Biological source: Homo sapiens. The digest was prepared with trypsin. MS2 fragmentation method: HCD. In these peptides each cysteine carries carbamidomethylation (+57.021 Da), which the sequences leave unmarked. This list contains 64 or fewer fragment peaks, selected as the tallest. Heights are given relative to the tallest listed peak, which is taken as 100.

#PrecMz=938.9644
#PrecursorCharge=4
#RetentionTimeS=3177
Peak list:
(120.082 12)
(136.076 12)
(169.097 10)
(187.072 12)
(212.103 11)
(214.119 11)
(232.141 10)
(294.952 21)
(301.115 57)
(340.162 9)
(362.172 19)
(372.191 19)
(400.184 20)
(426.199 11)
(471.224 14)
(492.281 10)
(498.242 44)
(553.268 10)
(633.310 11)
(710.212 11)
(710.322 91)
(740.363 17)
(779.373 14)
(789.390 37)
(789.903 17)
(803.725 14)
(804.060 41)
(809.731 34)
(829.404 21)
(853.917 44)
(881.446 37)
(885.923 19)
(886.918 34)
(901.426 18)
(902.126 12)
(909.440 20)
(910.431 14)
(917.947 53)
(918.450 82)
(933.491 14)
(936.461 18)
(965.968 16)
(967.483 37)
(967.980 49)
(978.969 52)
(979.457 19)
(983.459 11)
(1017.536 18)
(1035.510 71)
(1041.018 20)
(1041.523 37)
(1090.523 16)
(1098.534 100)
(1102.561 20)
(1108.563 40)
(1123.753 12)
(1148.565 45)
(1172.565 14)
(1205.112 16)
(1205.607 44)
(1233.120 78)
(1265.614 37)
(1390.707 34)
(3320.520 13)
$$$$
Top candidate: GENVATTEVADTVGLVDFVQEVNVYGVHVPDHEGR with an M+1 precursor
Match probability: 90%
Modified residues: none | Share of listed intensity explained: 56% | Bond coverage: 18 of 34 | Precursor neutral mass: 3751.828 Da (M+1 peak) | Residues the ladder does not order: G1-E2, T6-V9, D11-V13, G14-V16, V22-V24, G26-V29, P30-D31, H32-E33, G34-R35
Interpreted peaks: 232.141 y2 +GR, 498.242 y4 +HE, 710.322 y6 +PD, 1102.561 y10, 1265.614 y11 +Y, 633.310 y11^2+, 789.390 y14^2+ +VNV, 853.917 y15^2+ +E, 917.947 y16^2+ +Q, 967.483 y17^2+ +V, 1041.018 y18^2+ +F, 1098.534 y19^2+ +D, 1233.120 y22^2+ +GLV, 1390.707 y25^2+ +DTV, 187.072 b2 +GE, 301.115 b3 +N, 400.184 b4 +V, 471.224 b5 +A, 901.426 b9, 909.440 y16-17^2+, 372.191 a4, 214.119 NV internal, 362.172 VDF internal, 120.082 immonium F, 136.076 immonium Y, 918.450 y16^2+ isotope, 967.980 y17^2+ isotope, 1041.523 y18^2+ isotope